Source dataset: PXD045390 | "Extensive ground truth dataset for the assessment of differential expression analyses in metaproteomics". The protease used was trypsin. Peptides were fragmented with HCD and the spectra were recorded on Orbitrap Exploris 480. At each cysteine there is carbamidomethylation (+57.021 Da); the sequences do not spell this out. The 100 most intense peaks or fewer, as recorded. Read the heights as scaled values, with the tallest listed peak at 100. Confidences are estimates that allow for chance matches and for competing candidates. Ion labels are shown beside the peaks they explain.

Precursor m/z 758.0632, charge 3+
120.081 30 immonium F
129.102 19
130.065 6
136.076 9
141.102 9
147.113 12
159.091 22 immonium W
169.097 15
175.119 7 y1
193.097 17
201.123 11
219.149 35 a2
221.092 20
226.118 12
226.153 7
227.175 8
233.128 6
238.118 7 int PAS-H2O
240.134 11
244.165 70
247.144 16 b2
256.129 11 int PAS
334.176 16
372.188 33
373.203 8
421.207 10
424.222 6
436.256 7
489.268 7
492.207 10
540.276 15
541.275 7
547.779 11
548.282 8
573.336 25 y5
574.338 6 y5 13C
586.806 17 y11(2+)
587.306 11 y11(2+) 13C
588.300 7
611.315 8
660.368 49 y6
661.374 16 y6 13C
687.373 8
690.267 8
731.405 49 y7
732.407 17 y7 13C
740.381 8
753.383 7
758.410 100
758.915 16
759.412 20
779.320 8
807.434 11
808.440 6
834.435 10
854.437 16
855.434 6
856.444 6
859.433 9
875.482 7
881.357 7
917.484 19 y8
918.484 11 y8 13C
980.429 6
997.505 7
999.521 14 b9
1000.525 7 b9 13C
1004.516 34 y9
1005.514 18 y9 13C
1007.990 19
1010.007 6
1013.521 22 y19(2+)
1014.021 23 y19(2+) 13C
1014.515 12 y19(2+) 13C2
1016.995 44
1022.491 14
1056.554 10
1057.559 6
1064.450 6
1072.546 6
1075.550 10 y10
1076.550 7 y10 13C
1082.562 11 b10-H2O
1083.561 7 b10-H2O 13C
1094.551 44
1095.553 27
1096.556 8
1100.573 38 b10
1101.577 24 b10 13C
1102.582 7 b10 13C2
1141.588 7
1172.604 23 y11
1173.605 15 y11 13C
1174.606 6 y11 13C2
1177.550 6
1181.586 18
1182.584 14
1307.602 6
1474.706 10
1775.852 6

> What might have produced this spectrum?
#1 FVPAREDLATPASWASPISTR | 99%
Apparently also in the isolation window: GYLSPYFVTNPEK (2+), giving 147.113 y1, 221.092 b2, 334.176 b3, 421.207 b4, 588.300 y5, 834.435 y7, 997.505 y8, 1094.551 y9, 1181.586 y10